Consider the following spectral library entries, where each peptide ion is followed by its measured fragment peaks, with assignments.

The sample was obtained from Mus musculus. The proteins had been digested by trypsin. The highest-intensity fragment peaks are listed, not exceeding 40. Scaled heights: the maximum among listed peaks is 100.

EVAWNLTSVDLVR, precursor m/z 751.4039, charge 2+
<peaks>
102.055 11 <a1>
110.072 14
120.081 29
129.102 32
136.076 51
147.113 10
159.092 60 <immonium W>
175.119 28 <y1>
183.113 13
187.087 10
199.180 13
201.123 57 <a2>
211.108 8 <b2-18>
227.175 9
229.118 38 <b2>
230.129 13 <internal-AW-28>
258.123 24 <internal-AW>
282.145 16 <b3-18>
284.102 8
300.154 26 <b3>
301.128 17 <internal-WN>
367.135 7
372.166 15 <internal-AWN>
387.270 20 <y3>
440.228 9
468.223 8 <b4-18>
480.218 8
502.299 15 <y4>
601.372 10 <y5>
688.398 46 <y6>
789.447 100 <y7>
902.530 55 <y8>
912.518 8
999.543 13 <y9-17>
1012.507 13
1016.572 99 <y9>
1048.487 13
1202.651 40 <y10>
1273.688 32 <y11>
1276.604 10
</peaks>
ID confidence: 99%

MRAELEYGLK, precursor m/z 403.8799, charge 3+
<peaks>
102.055 31 <immonium E>
110.072 25
120.081 38
127.087 67
129.102 44 <y1-18>
130.065 20
130.086 27 <y1-17>
132.081 17
136.076 75 <immonium Y>
143.118 12
147.113 43 <y1>
157.133 12
159.092 35
159.113 19 <y3^2+>
169.097 11
173.128 12
175.119 33
187.086 22
187.107 11
210.025 27
258.159 38
260.196 14 <y2>
286.154 18
317.219 29 <y3>
322.187 58
437.211 11
458.272 100
460.234 18 <a4>
480.281 33 <y4>
488.227 72 <b4>
522.269 90
550.300 14
573.312 11
591.312 16 <y5-18>
601.313 34 <b5>
609.323 15 <y5>
621.335 38
644.355 49
708.361 85
730.352 16 <b6>
</peaks>
ID confidence: 99%